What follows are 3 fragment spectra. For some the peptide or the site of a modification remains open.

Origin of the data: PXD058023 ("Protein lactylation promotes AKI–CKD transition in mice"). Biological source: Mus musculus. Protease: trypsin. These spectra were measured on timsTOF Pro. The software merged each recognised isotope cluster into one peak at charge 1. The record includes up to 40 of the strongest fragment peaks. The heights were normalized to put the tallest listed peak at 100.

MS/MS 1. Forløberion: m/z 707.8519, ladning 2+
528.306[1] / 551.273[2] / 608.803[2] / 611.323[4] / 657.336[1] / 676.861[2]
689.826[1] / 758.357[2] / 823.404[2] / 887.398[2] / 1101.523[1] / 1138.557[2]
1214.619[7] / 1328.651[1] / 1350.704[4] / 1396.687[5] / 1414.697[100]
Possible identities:
#1 AEIK[hydroxyisobutyryl]EM[Oxidation]GEIHR (40%)
#2 none of these (60%)
Peak annotations: {"528.306": "b4", "551.273": "y8^2", "611.323": "y5", "657.336": "b5", "758.357": "y6", "823.404": "y7-CH4SO", "887.398": "y7", "1101.523": "y8", "1214.619": "y9", "1414.697": "precursor"}

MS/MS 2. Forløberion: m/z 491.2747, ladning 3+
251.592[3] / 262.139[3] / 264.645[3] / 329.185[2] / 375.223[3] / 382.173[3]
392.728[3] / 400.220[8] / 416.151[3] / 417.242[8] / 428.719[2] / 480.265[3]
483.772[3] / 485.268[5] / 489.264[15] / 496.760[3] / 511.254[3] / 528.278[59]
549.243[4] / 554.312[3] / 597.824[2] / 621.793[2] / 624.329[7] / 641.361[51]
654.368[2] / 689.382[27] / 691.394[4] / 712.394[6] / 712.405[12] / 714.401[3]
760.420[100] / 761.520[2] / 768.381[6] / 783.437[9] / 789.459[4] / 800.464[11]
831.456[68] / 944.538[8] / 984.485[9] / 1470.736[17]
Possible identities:
#1 KAEAQIAAK[Lactyl]NLDK (90%)
Molecular formula: C63H110N18O22
Cleavages seen: 9 of 12
Peak annotations: {"262.139": "y2", "264.645": "b5^2", "329.185": "b3", "375.223": "y3", "400.220": "b4", "483.772": "b9-NH3^2", "485.268": "precursor-H2O^3", "489.264": "y4", "511.254": "b5-NH3", "528.278": "b5", "624.329": "b6-NH3", "641.361": "b6", "689.382": "y5", "712.394": "b7", "760.420": "y6", "783.437": "b8", "831.456": "y7", "944.538": "y8"}

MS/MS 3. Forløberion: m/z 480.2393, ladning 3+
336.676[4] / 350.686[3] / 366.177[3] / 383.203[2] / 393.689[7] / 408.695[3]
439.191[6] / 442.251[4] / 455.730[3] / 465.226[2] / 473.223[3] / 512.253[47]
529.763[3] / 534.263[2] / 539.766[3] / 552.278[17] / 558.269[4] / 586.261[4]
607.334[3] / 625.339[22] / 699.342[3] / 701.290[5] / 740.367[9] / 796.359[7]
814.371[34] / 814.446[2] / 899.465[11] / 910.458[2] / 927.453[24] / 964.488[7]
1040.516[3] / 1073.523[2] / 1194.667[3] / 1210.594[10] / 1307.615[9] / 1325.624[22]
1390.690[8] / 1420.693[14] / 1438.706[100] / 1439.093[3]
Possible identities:
#1 LDHK[Carboxymethyl]FDLMYAK (75%)
#2 none of these (25%)
Peak annotations: {"366.177": "b3", "439.191": "DHK[Carboxymethyl] internal", "512.253": "y4", "529.763": "b8^2", "534.263": "b4-H2O", "552.278": "b4", "586.261": "DHK[Carboxymethyl]F internal", "625.339": "y5", "699.342": "b5", "740.367": "y6", "796.359": "b6-H2O", "814.371": "b6", "899.465": "a7", "927.453": "b7", "1073.523": "y8", "1210.594": "y9", "1307.615": "y10-H2O", "1325.624": "y10", "1438.706": "precursor"}